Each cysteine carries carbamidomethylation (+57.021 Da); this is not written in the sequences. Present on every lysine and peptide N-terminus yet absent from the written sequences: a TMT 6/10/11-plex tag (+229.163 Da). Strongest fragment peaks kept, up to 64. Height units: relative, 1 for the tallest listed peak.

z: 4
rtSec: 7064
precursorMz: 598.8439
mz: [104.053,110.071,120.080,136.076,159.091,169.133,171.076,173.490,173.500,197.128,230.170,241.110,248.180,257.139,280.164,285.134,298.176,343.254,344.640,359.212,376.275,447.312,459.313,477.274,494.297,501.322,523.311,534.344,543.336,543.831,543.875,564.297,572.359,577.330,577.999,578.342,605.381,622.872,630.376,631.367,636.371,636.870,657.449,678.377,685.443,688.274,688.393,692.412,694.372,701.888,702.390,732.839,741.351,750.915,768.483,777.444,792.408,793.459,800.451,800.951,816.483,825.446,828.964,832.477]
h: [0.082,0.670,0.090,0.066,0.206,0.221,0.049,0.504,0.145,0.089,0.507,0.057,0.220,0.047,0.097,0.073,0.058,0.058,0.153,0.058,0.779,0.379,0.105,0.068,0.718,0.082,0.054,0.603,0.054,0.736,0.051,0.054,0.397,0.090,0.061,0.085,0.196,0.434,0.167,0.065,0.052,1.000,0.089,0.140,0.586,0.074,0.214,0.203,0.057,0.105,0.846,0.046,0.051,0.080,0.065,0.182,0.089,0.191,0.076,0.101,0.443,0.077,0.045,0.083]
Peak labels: 376.275 is y(1); 447.312 is y(2); 534.344 is y(3); 605.381 is y(4); 692.412 is y(5); 793.459 is y(6); 359.212 is b(1); 494.297 is b(5)++; 543.831 is b(6)++; 636.870 is b(7)++; 702.390 is b(8)++; 750.915 is b(9)++; 800.451 is b(10)++; 169.133 is internal PV-CO; 197.128 is internal PV; 280.164 is internal PVT-H2O; 298.176 is internal PVT; 572.359 is internal KDV; 104.053 is immonium M; 159.091 is immonium W; 230.170 is cleaved tag; 800.951 is b(10)++ M+1
Best match: EVGKDVWMPVTSASAK
Match confidence: confident
Mods: only the fixed ones; Theoretical neutral mass: 2391.3441 Da; Mass error: +1.0 ppm; Cleavages seen: 12 of 15; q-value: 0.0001; Measured neutral mass: 2391.346 Da; Order not shown by the fragments: V2-D5

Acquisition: Origin (species): Sus scrofa domesticus. The study asks how low cumulative doses of doxorubicin affect the myocardium of pigs with pre-existing left ventricular pressure overload from aortic banding. Sixteen pigs were split into control, doxorubicin, banding and banding plus doxorubicin groups, and the heart tissue was analysed by TMT10plex quantitative proteomics, with groups mixed within each multiplex run. Proteolysis: trypsin. Note that the data were acquired on Orbitrap Fusion with HCD fragmentation.